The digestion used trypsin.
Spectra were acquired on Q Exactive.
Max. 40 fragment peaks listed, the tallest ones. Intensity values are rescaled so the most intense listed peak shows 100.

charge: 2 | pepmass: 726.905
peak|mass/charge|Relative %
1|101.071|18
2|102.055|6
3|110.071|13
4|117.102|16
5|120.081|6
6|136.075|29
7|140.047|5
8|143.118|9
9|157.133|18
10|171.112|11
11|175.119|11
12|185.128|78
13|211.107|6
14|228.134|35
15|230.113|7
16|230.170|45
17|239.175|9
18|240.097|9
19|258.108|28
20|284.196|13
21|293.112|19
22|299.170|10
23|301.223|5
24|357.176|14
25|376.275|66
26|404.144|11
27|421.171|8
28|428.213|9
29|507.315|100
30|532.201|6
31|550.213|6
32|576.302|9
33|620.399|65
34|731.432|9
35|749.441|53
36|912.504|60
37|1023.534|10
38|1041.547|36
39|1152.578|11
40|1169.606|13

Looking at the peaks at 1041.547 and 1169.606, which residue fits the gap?
A gap of 128.059 fits glutamine (Q), residue mass 128.059.

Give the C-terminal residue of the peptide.
Lysine (K).

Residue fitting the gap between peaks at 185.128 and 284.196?
Difference 99.068, in line with valine (V) (residue mass 99.068).

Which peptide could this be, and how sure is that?
IAVQEYEIMK[+229.1629] (firm, 99%)

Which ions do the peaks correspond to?
101.07 -> Imm-Q; 102.06 -> Imm-E; 136.08 -> Imm-Y; 143.12 -> int. AV-CO; 157.13 -> a2; 171.11 -> int. AV; 185.13 -> b2; 228.13 -> int. VQ; 230.11 -> int. QE-CO; 230.17 -> intact tag; 240.10 -> int. QE-H2O; 258.11 -> int. QE; 284.20 -> b3; 293.11 -> int. EY; 299.17 -> int. AVQ; 357.18 -> int. VQE; 376.28 -> y1; 421.17 -> int. QEY; 428.21 -> int. AVQE; 507.32 -> y2; 550.21 -> int. QEYE; 576.30 -> y7-H2O++; 620.40 -> y3; 731.43 -> y4-H2O; 749.44 -> y4; 912.50 -> y5; 1023.53 -> y6-H2O; 1041.55 -> y6; 1152.58 -> y7-NH3; 1169.61 -> y7